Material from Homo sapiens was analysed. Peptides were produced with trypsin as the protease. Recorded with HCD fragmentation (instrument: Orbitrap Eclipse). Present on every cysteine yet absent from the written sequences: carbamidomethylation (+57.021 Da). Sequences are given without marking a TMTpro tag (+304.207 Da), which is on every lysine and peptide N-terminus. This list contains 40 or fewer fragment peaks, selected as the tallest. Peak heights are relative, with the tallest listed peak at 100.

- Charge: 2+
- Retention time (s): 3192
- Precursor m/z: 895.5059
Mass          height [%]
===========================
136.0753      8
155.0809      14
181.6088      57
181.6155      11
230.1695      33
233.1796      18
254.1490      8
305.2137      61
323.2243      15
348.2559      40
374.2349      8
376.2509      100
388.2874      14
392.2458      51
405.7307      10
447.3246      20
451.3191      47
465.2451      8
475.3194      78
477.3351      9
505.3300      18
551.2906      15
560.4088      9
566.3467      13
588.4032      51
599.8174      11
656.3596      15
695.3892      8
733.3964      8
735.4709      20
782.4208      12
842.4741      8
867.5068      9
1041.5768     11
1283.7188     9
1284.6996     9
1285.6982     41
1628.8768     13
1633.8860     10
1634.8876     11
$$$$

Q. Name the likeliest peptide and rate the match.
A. AVLFCLSEDK
Estimated confidence: 0.99

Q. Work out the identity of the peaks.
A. 305.2137 cleaved tag, 348.2559 a1, 376.2509 b1, 447.3246 a2, 451.3191 y1, 475.3194 b2, 560.4088 a3, 566.3467 y2, 588.4032 b3, 695.3892 y3, 735.4709 b4, 782.4208 y4